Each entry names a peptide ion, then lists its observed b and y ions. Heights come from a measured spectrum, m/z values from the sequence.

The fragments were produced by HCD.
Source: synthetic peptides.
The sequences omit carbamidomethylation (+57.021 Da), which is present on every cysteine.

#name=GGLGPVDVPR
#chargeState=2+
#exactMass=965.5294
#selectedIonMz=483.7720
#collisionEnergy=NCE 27
1. mz:115.050 | height:10 | ion:b2
2. mz:175.119 | height:20 | ion:y1
3. mz:228.134 | height:160 | ion:b3
4. mz:272.172 | height:170 | ion:y2
5. mz:285.156 | height:250 | ion:b4
6. mz:293.171 | height:20 | ion:y5++
7. mz:341.698 | height:940 | ion:y6++
8. mz:370.208 | height:560 | ion:y7++
9. mz:371.240 | height:210 | ion:y3
10. mz:382.208 | height:10 | ion:b5
11. mz:426.751 | height:110 | ion:y8++
12. mz:455.261 | height:10 | ion:y9++
13. mz:481.277 | height:40 | ion:b6
14. mz:486.267 | height:460 | ion:y4
15. mz:585.336 | height:230 | ion:y5
16. mz:596.304 | height:10 | ion:b7
17. mz:682.388 | height:1000 | ion:y6
18. mz:695.372 | height:10 | ion:b8
19. mz:739.410 | height:960 | ion:y7
20. mz:852.494 | height:20 | ion:y8
END

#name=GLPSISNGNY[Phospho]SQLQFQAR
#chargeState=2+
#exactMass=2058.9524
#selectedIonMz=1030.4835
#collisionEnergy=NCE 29
1. mz:175.119 | height:70 | ion:y1
2. mz:246.156 | height:90 | ion:y2
3. mz:268.166 | height:20 | ion:b3
4. mz:355.198 | height:50 | ion:b4
5. mz:374.215 | height:120 | ion:y3
6. mz:468.282 | height:40 | ion:b5
7. mz:521.283 | height:230 | ion:y4
8. mz:555.314 | height:30 | ion:b6
9. mz:649.342 | height:200 | ion:y5
10. mz:762.426 | height:130 | ion:y6
11. mz:796.846 | height:40 | ion:y13++
12. mz:853.388 | height:30 | ion:y14++
13. mz:890.484 | height:60 | ion:y7
14. mz:945.431 | height:1000 | ion:y16++
15. mz:977.516 | height:180 | ion:y8
16. mz:1001.973 | height:10 | ion:y17++
17. mz:1220.546 | height:80 | ion:y9
18. mz:1334.589 | height:70 | ion:y10
19. mz:1391.610 | height:250 | ion:y11
20. mz:1505.653 | height:130 | ion:y12
21. mz:1592.685 | height:330 | ion:y13
22. mz:1705.769 | height:30 | ion:y14
23. mz:1792.801 | height:30 | ion:y15
END

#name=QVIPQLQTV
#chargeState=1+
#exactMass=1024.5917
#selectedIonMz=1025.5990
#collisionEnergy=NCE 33
1. mz:118.086 | height:28 | ion:y1
2. mz:219.134 | height:69 | ion:y2
3. mz:228.134 | height:472 | ion:b2
4. mz:341.218 | height:264 | ion:b3
5. mz:347.193 | height:111 | ion:y3
6. mz:438.271 | height:69 | ion:b4
7. mz:460.277 | height:111 | ion:y4
8. mz:566.330 | height:125 | ion:b5
9. mz:588.335 | height:28 | ion:y5
10. mz:679.414 | height:42 | ion:b6
11. mz:685.388 | height:1000 | ion:y6
12. mz:798.472 | height:97 | ion:y7
13. mz:807.472 | height:14 | ion:b7
END

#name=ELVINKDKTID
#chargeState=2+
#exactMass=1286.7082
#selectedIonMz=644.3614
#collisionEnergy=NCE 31
1. mz:243.134 | height:1000 | ion:b2
2. mz:247.129 | height:140 | ion:y2
3. mz:342.202 | height:400 | ion:b3
4. mz:417.222 | height:70 | ion:y7++
5. mz:473.764 | height:130 | ion:y8++
6. mz:476.271 | height:110 | ion:y4
7. mz:521.301 | height:140 | ion:b9++
8. mz:523.298 | height:270 | ion:y9++
9. mz:577.843 | height:60 | ion:b10++
10. mz:579.840 | height:50 | ion:y10++
11. mz:591.298 | height:110 | ion:y5
12. mz:719.393 | height:180 | ion:y6
13. mz:833.436 | height:440 | ion:y7
14. mz:940.546 | height:50 | ion:b8
15. mz:946.520 | height:420 | ion:y8
16. mz:1041.594 | height:90 | ion:b9
17. mz:1045.589 | height:230 | ion:y9
END

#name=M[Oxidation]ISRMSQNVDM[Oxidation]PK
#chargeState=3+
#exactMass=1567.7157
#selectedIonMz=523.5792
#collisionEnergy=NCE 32
1. mz:147.113 | height:167 | ion:y1
2. mz:244.166 | height:464 | ion:y2
3. mz:252.634 | height:36 | ion:b4++
4. mz:261.127 | height:83 | ion:b2
5. mz:361.670 | height:36 | ion:b6++
6. mz:391.201 | height:226 | ion:y3
7. mz:425.699 | height:36 | ion:b7++
8. mz:482.721 | height:71 | ion:b8++
9. mz:504.260 | height:60 | ion:b4
10. mz:506.228 | height:476 | ion:y4
11. mz:605.296 | height:214 | ion:y5
12. mz:611.289 | height:83 | ion:y10++
13. mz:635.300 | height:24 | ion:b5
14. mz:654.805 | height:1000 | ion:y11++
15. mz:711.347 | height:226 | ion:y12++
16. mz:719.339 | height:298 | ion:y6
17. mz:722.332 | height:131 | ion:b6
18. mz:847.398 | height:48 | ion:y7
19. mz:850.391 | height:119 | ion:b7
20. mz:934.430 | height:36 | ion:y8
21. mz:964.434 | height:83 | ion:b8
END

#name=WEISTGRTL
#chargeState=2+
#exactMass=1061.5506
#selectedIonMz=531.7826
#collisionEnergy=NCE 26
1. mz:233.150 | height:20 | ion:y2
2. mz:316.129 | height:640 | ion:b2
3. mz:374.222 | height:20 | ion:y7++
4. mz:429.213 | height:90 | ion:b3
5. mz:446.272 | height:110 | ion:y4
6. mz:466.235 | height:10 | ion:b8++
7. mz:516.245 | height:10 | ion:b4
8. mz:547.320 | height:140 | ion:y5
9. mz:634.352 | height:660 | ion:y6
10. mz:747.436 | height:1000 | ion:y7
11. mz:876.479 | height:230 | ion:y8
END

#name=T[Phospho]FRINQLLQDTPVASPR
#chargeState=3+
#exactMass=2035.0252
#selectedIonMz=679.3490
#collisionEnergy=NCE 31
1. mz:175.119 | height:60 | ion:y1
2. mz:272.172 | height:100 | ion:y2
3. mz:313.685 | height:240 | ion:y6++
4. mz:359.204 | height:110 | ion:y3
5. mz:420.692 | height:160 | ion:b6++
6. mz:430.241 | height:200 | ion:y4
7. mz:477.234 | height:110 | ion:b7++
8. mz:529.309 | height:130 | ion:y5
9. mz:626.362 | height:1000 | ion:y6
10. mz:727.410 | height:340 | ion:y7
11. mz:840.376 | height:290 | ion:b6
12. mz:842.437 | height:460 | ion:y8
13. mz:953.460 | height:390 | ion:b7
14. mz:970.495 | height:590 | ion:y9
15. mz:1066.545 | height:200 | ion:b8
16. mz:1083.579 | height:180 | ion:y10
END

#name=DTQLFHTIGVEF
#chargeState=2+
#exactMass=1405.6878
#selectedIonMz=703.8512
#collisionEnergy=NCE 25
1. mz:166.086 | height:597 | ion:y1
2. mz:217.082 | height:90 | ion:b2
3. mz:295.129 | height:373 | ion:y2
4. mz:345.140 | height:149 | ion:b3
5. mz:394.197 | height:45 | ion:y3
6. mz:451.219 | height:60 | ion:y4
7. mz:458.225 | height:119 | ion:b4
8. mz:507.256 | height:104 | ion:b9++
9. mz:556.790 | height:134 | ion:b10++
10. mz:605.293 | height:30 | ion:b5
11. mz:621.312 | height:119 | ion:b11++
12. mz:665.350 | height:30 | ion:y6
13. mz:742.352 | height:90 | ion:b6
14. mz:802.409 | height:75 | ion:y7
15. mz:843.400 | height:119 | ion:b7
16. mz:949.478 | height:149 | ion:y8
17. mz:956.484 | height:299 | ion:b8
18. mz:1013.505 | height:567 | ion:b9
19. mz:1062.562 | height:90 | ion:y9
20. mz:1112.573 | height:1000 | ion:b10
21. mz:1190.620 | height:30 | ion:y10
22. mz:1241.616 | height:313 | ion:b11
END

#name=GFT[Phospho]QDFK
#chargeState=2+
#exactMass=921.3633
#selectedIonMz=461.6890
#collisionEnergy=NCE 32
1. mz:147.113 | height:360 | ion:y1
2. mz:205.097 | height:150 | ion:b2
3. mz:294.181 | height:1000 | ion:y2
4. mz:386.111 | height:20 | ion:b3
5. mz:409.208 | height:200 | ion:y3
6. mz:433.178 | height:10 | ion:y6++
7. mz:537.267 | height:200 | ion:y4
8. mz:629.197 | height:10 | ion:b5
9. mz:718.281 | height:20 | ion:y5
END

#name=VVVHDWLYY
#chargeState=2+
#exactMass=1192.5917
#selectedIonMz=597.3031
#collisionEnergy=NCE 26
1. mz:182.081 | height:590 | ion:y1
2. mz:199.144 | height:20 | ion:b2
3. mz:345.145 | height:440 | ion:y2
4. mz:368.692 | height:10 | ion:b6++
5. mz:425.235 | height:30 | ion:b7++
6. mz:435.271 | height:30 | ion:b4
7. mz:506.766 | height:20 | ion:b8++
8. mz:550.298 | height:60 | ion:b5
9. mz:736.378 | height:240 | ion:b6
10. mz:849.462 | height:1000 | ion:b7
11. mz:995.462 | height:40 | ion:y7
12. mz:1012.525 | height:530 | ion:b8
END

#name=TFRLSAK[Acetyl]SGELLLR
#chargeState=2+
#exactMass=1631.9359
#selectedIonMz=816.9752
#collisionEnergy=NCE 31
1. mz:175.119 | height:1000 | ion:y1
2. mz:405.224 | height:210 | ion:b3
3. mz:514.371 | height:470 | ion:y4
4. mz:560.293 | height:240 | ion:b10++
5. mz:616.835 | height:180 | ion:b11++
6. mz:787.467 | height:160 | ion:y7
7. mz:957.573 | height:170 | ion:y8
8. mz:1115.642 | height:670 | ion:y10
9. mz:1119.579 | height:690 | ion:b10
10. mz:1228.726 | height:410 | ion:y11
11. mz:1232.663 | height:180 | ion:b11
12. mz:1345.747 | height:150 | ion:b12
13. mz:1458.832 | height:510 | ion:b13
END